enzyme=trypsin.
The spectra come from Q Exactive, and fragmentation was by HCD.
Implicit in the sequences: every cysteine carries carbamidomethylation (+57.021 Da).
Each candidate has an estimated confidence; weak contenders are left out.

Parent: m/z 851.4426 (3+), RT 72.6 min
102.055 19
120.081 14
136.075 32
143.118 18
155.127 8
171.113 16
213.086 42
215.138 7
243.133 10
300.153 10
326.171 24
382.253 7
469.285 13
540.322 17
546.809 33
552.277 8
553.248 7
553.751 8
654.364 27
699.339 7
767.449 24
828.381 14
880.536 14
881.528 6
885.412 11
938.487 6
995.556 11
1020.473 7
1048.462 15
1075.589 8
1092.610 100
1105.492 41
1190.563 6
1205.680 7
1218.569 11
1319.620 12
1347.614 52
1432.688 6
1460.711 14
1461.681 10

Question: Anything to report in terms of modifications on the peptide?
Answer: Yep: a heavy SILAC label on R2 and a heavy SILAC label on K22.

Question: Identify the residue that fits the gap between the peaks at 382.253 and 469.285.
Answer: The distance between the peaks is 87.032, which fits the residue mass of serine (S), 87.032.

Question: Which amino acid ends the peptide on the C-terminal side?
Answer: K (lysine).

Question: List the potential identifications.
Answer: ER[+10.0083]QQFEGYGLEIPDILNASNLK[+8.0142] (99%)

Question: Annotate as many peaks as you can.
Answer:
1092.610: y10
1347.614: b11
213.086: PD internal
1105.492: b9
546.809: y10^2+
136.075: Imm-Y
654.364: y6
767.449: y7
326.171: IPD internal
102.055: a1
143.118: GL-CO internal
540.322: y5
171.113: GL internal
1048.462: b8
880.536: y8
1460.711: b12
120.081: Imm-F
828.381: b6
469.285: y4
1319.620: a11
995.556: y9
1218.569: b10
885.412: b7
243.133: LE internal
300.153: GLE internal
1075.589: y10-NH3
155.127: y1
553.751: b9^2+ isotope
552.277: b4
1020.473: a8
382.253: y3
699.339: b5
215.138: LE-CO internal
553.248: b9^2+

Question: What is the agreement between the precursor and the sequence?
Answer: Calculated m/z: 851.4419; error: +0.9 ppm.

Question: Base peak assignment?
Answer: m/z 1092.610 is due to y10, that is, the last 10 residues (PDILNASNLK), charge 1+.

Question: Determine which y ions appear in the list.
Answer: y1, y3, y4, y5, y6, y7, y8, y9 and y10.